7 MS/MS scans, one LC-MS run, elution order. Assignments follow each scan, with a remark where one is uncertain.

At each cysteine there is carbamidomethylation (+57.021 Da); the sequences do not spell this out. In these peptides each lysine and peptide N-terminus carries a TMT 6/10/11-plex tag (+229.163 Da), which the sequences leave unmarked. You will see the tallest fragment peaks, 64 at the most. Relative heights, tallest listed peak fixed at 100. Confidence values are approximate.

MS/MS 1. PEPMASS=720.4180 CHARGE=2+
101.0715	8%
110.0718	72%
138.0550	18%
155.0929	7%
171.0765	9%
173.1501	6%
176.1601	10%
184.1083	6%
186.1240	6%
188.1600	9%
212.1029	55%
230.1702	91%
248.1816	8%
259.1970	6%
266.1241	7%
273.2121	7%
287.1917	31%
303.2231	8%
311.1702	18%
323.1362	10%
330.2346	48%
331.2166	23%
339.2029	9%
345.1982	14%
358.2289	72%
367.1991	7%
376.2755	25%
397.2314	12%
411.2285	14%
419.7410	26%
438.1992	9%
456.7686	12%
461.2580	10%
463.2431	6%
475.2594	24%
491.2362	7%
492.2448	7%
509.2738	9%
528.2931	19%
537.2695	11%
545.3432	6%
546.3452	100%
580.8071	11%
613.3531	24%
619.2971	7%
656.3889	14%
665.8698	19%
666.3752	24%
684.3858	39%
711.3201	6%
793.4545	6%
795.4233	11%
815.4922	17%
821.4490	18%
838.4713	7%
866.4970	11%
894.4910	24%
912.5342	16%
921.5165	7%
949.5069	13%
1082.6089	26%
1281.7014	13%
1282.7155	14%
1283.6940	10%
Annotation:
whole tag	230.1702
a1	259.1970
b1	287.1917
a2	330.2346
b2	358.2289
PP(ox)GV internal	367.1991
y1	376.2755
P(ox)GPP(ox)G internal	438.1992
y7++	456.7686
b4	528.2931
P(ox)GPP(ox)GV internal	537.2695
y3	546.3452
b7	795.4233
y6	815.4922
a8	866.4970
b8	894.4910
y7	912.5342
y9	1082.6089
Putative peptide: GAP(ox)GPP(ox)GVP(ox)GK 75%

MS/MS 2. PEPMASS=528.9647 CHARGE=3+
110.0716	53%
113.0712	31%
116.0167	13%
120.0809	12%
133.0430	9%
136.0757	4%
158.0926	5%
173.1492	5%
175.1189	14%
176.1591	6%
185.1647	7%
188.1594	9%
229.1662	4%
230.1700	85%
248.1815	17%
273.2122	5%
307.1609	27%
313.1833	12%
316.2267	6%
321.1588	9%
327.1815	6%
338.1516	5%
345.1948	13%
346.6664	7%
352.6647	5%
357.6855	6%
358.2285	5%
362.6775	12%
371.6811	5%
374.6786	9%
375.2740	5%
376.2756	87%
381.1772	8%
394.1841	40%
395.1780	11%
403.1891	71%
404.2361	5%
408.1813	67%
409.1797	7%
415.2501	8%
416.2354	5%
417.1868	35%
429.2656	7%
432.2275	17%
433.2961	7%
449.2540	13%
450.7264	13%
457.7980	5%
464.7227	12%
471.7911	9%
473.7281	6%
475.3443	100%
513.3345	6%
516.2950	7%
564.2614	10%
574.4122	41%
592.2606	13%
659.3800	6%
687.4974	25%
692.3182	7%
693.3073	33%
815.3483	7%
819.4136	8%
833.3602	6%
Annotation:
imm C(cam)	133.0430
whole tag	230.1700
b1	345.1948
y1	376.2756
a2	404.2361
b2	432.2275
y2	475.3443
a3	564.2614
y3	574.4122
b3	592.2606
y4	687.4974
b6-CH4SO	833.3602
Putative peptide: DSCM(ox)GTLVVK as its M+1 isotope 90%

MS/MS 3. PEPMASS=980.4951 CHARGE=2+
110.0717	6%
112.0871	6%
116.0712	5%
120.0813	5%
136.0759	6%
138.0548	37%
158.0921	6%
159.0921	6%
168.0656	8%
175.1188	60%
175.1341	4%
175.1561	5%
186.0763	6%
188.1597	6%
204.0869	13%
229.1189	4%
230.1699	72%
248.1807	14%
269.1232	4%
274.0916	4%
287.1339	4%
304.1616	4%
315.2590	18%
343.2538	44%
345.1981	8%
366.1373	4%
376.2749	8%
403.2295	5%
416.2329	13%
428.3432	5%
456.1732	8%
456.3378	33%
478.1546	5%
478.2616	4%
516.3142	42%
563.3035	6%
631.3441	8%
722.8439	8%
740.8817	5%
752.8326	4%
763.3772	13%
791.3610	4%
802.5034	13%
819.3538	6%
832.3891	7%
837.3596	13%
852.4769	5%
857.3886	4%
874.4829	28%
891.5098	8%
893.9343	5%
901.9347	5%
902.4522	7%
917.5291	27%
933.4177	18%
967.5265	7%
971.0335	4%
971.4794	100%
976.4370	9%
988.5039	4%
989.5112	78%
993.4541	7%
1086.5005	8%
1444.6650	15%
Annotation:
imm R-NH3	112.0871
y1-NH3	158.0921
y1	175.1188
DI internal	229.1189
whole tag	230.1699
y2-NH3	287.1339
y2	304.1616
a1	315.2590
b1	343.2538
y3	403.2295
a2	428.3432
DPNE internal	456.1732
b2	456.3378
y4	516.3142
y5	631.3441
y13++	752.8326
b6	874.4829
y8	971.4794
b7	989.5112
y9	1086.5005
b11	1444.6650
Putative peptide: IIPSPDDPNEDIVER plus a sodium ion in place of a proton (+21.982 Da), site not determined 90%

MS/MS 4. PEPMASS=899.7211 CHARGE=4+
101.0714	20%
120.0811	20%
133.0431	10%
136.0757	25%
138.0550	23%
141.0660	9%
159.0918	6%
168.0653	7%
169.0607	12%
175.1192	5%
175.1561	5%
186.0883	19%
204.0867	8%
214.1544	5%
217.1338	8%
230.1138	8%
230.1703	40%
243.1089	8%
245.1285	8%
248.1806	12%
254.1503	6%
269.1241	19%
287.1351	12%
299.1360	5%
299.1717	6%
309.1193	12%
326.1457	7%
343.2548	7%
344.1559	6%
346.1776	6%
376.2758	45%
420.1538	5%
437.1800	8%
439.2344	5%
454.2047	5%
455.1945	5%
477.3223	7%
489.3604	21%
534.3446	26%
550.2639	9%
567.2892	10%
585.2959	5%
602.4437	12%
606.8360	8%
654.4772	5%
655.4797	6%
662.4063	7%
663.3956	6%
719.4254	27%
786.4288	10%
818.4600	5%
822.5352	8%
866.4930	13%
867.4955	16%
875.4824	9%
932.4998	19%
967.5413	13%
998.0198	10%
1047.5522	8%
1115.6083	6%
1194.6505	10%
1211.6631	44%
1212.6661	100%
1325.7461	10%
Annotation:
imm Q	101.0714
imm F	120.0811
imm C(cam)	133.0431
imm Y	136.0757
whole tag	230.1703
b1	343.2548
y1	376.2758
y2	489.3604
b8++	534.3446
y3	602.4437
b12++	818.4600
y5	822.5352
b13++	875.4824
b14++	932.4998
b15++	998.0198
b16++	1047.5522
Putative peptide: IISGLRPTYNYQNNMVFECNEGYILK as its M+1 isotope 90%

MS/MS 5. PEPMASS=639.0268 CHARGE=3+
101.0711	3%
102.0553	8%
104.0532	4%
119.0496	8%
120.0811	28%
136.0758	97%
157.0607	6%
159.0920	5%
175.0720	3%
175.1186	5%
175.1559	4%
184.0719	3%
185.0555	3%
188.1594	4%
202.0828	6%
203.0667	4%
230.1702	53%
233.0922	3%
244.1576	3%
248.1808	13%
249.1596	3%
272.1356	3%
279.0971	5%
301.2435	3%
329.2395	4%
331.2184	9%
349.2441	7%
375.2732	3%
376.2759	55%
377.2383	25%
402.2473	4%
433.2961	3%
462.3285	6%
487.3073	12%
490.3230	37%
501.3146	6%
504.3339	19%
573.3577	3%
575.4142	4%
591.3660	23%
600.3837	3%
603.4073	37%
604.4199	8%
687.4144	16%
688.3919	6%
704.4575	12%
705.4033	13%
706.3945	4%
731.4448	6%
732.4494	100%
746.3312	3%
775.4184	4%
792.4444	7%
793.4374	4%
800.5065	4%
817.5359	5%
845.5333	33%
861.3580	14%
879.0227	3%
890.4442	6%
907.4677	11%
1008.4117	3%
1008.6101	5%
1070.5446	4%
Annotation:
imm Q	101.0711
imm E	102.0553
imm F	120.0811
imm Y	136.0758
N(deam)S-CO internal	175.0720
SN-H2O internal	184.0719
N(deam)S-H2O internal	185.0555
SN internal	202.0828
N(deam)S internal	203.0667
whole tag	230.1702
y2-NH3++	244.1576
YN(deam) internal	279.0971
a1	349.2441
y1	376.2759
b1	377.2383
a2	462.3285
y2-NH3	487.3073
b2	490.3230
y2	504.3339
y3-H2O	573.3577
a3	575.4142
y3	591.3660
b3	603.4073
a4	704.4575
y4	705.4033
b4	732.4494
y5-NH3	775.4184
y5	792.4444
a5	817.5359
b5	845.5333
y6-NH3	890.4442
y6	907.4677
Putative peptide: FLLEIYN(deam)SNSQK 55%; alternatively FLLEIYNSN(deam)SQK 40%

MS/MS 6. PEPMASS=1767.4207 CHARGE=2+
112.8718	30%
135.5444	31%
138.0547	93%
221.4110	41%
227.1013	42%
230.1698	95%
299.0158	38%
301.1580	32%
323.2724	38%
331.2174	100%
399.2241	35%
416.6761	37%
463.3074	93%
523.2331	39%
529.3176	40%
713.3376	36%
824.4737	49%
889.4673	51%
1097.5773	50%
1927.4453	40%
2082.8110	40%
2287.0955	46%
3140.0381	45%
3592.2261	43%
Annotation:
whole tag	230.1698
b1	331.2174
PTVT internal	399.2241
y2	463.3074
b3	529.3176
y5	824.4737
b6	889.4673
y7	1097.5773
Putative peptide: TPTVTCVVVDLDPENPEVQISWFVDSK as its M+1 isotope 60%

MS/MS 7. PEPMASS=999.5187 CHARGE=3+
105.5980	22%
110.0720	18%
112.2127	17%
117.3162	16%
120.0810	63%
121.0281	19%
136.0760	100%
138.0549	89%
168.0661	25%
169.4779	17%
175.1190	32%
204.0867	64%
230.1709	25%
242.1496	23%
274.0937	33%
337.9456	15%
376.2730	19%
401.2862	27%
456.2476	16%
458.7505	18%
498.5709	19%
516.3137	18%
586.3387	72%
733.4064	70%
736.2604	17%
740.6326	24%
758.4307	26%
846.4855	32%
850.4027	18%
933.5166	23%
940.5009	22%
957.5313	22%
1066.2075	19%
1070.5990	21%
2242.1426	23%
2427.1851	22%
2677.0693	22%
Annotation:
imm F	120.0810
imm Y	136.0760
y1	175.1190
whole tag	230.1709
LQ internal	242.1496
y3	401.2862
y4	516.3137
b4	586.3387
b5	733.4064
y6	758.4307
b6	846.4855
b7	933.5166
y8-NH3	940.5009
y8	957.5313
Putative peptide: GIADFLSTYQTGVDNDLQALEDLLR 90%

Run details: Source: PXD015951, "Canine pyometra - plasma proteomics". Origin (species): Canis lupus familiaris. Plasma proteome profiles of dogs with pyometra, a uterine inflammatory disease from secondary bacterial infection, were compared with clinically healthy dogs. Six healthy and six affected bitches were analysed with TMT sixplex labelling, with a pooled internal standard in each set. Conditions of this sample: material: blood plasma. Protease: trypsin. These spectra were measured on Q Exactive Plus.